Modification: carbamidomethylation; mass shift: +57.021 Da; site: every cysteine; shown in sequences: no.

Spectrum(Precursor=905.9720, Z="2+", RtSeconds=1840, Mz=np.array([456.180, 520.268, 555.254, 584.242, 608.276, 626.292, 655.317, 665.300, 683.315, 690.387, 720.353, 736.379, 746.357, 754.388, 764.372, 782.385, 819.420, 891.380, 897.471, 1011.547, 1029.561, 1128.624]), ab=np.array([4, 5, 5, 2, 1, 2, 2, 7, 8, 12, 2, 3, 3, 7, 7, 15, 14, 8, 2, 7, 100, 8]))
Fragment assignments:
  520.268 y5+
  690.387 y7+
  819.420 y8+
  1029.561 y10+
  1128.624 y11+
  555.254 b6+
  683.315 b7+
  782.385 b8+
  1011.547 y10-H2O+
  665.300 b7-H2O+
  764.372 b8-H2O+
  655.317 a7+
  754.388 a8+
  897.471 parent-NH3++
Matches:
  VGGSTH(+15.99)QVPIEIGSTQGK (confidence 35%)

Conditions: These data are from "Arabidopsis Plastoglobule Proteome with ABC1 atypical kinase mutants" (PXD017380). Material from Arabidopsis thaliana was analysed. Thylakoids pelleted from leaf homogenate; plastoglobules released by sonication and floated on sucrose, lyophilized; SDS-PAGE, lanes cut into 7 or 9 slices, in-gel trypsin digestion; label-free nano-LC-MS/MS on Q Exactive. Experimental condition: strain: Col-0; time: 2.5 weeks growth; medium: soil, 16 hour photoperiod. Digestion: trypsin. Instrument used: Q Exactive.